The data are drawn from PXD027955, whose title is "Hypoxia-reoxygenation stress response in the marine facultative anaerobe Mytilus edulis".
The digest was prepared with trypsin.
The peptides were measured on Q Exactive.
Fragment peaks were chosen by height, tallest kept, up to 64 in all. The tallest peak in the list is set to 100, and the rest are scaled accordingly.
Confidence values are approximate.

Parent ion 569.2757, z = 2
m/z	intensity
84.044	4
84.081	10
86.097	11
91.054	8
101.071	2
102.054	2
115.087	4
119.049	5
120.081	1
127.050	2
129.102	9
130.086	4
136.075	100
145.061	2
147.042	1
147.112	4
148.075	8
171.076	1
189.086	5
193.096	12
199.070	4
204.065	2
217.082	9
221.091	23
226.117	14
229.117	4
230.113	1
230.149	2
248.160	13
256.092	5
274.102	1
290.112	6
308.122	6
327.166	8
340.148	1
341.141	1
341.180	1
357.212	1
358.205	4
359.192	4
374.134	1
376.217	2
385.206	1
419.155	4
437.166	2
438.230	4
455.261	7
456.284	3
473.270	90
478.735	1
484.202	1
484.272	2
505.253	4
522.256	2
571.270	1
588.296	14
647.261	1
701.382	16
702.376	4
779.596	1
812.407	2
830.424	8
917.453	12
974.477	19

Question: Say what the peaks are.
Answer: {"y1 +K": 147.112, "y2 +T": 248.160, "y3 +Q": 376.217, "y4 +P": 473.270, "y5 +D": 588.296, "y6 +I": 701.382, "y7 +E": 830.424, "y8 +S": 917.453, "y9 +G": 974.477, "b2 +YG": 221.091, "b3 +S": 308.122, "b4 +E": 437.166, "y1-H2O": 129.102, "y1-NH3": 130.086, "y2-H2O": 230.149, "y3-H2O": 358.205, "y3-NH3": 359.192, "y4-H2O": 455.261, "y5-NH3": 571.270, "y7-H2O": 812.407, "y9-H2O++": 478.735, "b3-H2O": 290.112, "b4-H2O": 419.155, "b6-H2O": 647.261, "a2": 193.096, "internal GS-H2O": 127.050, "internal GS": 145.061, "internal SE-CO": 189.086, "internal SE-H2O": 199.070, "internal SE": 217.082, "internal PQ": 226.117, "internal ID": 229.117, "internal QT": 230.113, "internal GSE-H2O": 256.092, "internal GSE": 274.102, "internal PQT": 327.166, "E-H2O immonium": 84.044, "K-NH3 immonium": 84.081, "L/I immonium": 86.097, "Q immonium": 101.071, "E immonium": 102.054, "Y immonium": 136.075}

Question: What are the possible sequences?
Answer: YGSEIDPQTK
Confidence: near certain, 99%